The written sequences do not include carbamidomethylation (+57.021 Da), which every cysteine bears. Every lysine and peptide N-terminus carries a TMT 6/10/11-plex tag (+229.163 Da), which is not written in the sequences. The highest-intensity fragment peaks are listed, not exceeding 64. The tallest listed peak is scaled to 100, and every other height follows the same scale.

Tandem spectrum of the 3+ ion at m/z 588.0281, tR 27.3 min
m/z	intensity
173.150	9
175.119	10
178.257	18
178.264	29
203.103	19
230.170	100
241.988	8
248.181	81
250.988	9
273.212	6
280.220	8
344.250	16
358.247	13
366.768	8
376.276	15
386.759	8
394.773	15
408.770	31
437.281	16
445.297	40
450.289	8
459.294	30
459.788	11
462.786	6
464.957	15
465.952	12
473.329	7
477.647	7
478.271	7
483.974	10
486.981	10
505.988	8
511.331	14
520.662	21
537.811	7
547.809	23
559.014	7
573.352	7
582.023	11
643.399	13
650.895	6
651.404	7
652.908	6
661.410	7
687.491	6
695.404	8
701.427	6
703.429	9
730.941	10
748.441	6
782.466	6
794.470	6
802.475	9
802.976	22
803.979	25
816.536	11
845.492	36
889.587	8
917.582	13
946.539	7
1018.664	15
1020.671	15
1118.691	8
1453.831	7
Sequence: KGATTPSKTPS
ID confidence: 99%
Other contenders: nothing close
Precursor mass error: +1.1 ppm
Intensity explained: 33%
Bonds covered: 6 of 10
Protein: DNA segment, Chr 8, ERATO Doi 738, expressed (C3H19orf53, G3HCZ6)
Measured neutral mass: 1761.062 Da
What each peak is:
173.150	9	unknown
175.119	10	unknown
178.257	18	unknown
178.264	29	unknown
203.103	19	y(2)
230.170	100	tag ion
241.988	8	unknown
248.181	81	unknown
250.988	9	unknown
273.212	6	unknown
280.220	8	unknown
344.250	16	unknown
358.247	13	b(3)++
366.768	8	unknown
376.276	15	unknown
386.759	8	unknown
394.773	15	unknown
408.770	31	b(4)++
437.281	16	unknown
445.297	40	unknown
450.289	8	b(5)-H2O++
459.294	30	b(5)++
459.788	11	unknown
462.786	6	unknown
464.957	15	unknown
465.952	12	unknown
473.329	7	unknown
477.647	7	unknown
478.271	7	unknown
483.974	10	unknown
486.981	10	unknown
505.988	8	unknown
511.331	14	unknown
520.662	21	unknown
537.811	7	unknown
547.809	23	unknown
559.014	7	unknown
573.352	7	unknown
582.023	11	prec-H2O+++
643.399	13	y(4)-H2O
650.895	6	unknown
651.404	7	unknown
652.908	6	unknown
661.410	7	y(4)
687.491	6	a(3)
695.404	8	unknown
701.427	6	unknown
703.429	9	unknown
730.941	10	unknown
748.441	6	y(5)
782.466	6	unknown
794.470	6	unknown
802.475	9	unknown
802.976	22	unknown
803.979	25	unknown
816.536	11	b(4)
845.492	36	y(6)
889.587	8	a(5)
917.582	13	b(5)
946.539	7	y(7)
1018.664	15	unknown
1020.671	15	unknown
1118.691	8	unknown
1453.831	7	unknown

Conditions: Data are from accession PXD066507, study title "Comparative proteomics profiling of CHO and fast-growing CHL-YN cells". In terms of species, the sample is from Cricetulus griseus. The sample was digested using trypsin. Acquired on Orbitrap Fusion Lumos with HCD.